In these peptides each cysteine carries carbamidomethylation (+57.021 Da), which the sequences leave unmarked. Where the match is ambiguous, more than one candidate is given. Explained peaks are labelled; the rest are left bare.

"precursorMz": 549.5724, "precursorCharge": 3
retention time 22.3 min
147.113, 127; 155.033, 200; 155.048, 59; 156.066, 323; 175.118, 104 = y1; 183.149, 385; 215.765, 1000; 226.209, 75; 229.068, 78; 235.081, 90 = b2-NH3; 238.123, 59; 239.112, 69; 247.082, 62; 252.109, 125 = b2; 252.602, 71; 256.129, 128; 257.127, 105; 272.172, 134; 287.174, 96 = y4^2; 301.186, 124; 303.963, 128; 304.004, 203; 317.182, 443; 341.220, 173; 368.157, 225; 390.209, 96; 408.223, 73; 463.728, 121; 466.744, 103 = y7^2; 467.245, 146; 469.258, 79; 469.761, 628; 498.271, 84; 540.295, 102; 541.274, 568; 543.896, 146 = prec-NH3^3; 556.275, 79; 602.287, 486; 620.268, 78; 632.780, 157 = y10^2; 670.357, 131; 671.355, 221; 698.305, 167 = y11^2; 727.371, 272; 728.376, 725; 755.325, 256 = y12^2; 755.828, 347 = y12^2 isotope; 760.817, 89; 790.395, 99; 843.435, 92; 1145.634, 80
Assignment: HNMCGDTEEERIR
Confidence in the match: 0.90
Lower-ranked matches: -
PTMs: only the fixed ones
Formula: C63H103N23O25S2
Mass error: +1.0 ppm

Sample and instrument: Sample source (organism): Bos taurus. Experimental condition: material: hypothalamic arcuate nucleus. The protease used was trypsin. Measured on Q Exactive HF (HCD).